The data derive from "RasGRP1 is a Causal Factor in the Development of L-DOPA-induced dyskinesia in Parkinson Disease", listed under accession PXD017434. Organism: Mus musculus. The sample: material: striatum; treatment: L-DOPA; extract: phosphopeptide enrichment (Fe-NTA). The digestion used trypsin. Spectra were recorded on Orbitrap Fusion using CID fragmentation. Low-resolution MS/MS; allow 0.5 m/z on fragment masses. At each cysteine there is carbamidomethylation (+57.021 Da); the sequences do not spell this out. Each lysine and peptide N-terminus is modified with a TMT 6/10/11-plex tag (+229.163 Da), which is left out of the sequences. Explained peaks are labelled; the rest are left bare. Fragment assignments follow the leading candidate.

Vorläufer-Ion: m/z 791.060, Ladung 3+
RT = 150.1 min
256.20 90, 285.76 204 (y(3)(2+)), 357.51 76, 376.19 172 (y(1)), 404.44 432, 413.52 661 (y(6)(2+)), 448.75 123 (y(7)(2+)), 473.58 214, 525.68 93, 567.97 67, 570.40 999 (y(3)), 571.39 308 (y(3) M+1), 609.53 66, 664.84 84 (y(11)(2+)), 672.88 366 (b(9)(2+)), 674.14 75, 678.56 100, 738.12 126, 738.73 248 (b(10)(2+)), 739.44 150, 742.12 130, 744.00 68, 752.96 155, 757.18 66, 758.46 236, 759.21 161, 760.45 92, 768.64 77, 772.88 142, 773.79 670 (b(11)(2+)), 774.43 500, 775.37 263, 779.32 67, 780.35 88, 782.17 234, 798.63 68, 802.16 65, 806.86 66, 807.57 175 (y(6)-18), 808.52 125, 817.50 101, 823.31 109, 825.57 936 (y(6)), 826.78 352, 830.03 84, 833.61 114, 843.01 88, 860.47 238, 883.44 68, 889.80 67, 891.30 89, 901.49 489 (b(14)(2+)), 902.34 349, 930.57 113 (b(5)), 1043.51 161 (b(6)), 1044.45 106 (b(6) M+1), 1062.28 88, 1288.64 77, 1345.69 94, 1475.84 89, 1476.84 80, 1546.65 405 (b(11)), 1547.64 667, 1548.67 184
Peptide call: SQEY[+79.9663]LLDEGMAPGTPPK, 0.95; S[+79.9663]QEYLLDEGMAPGTPPK, 0.05
Formula: C96[13C]8H166N21[15N]2O35PS
Theoretical neutral mass: 2370.1584 Da
Protein: Caskin-1 (Caskin1, Q6P9K8)
Protein's organism: Mus musculus
Residues the ladder does not order: S1-L5, D7-G9, P12-T14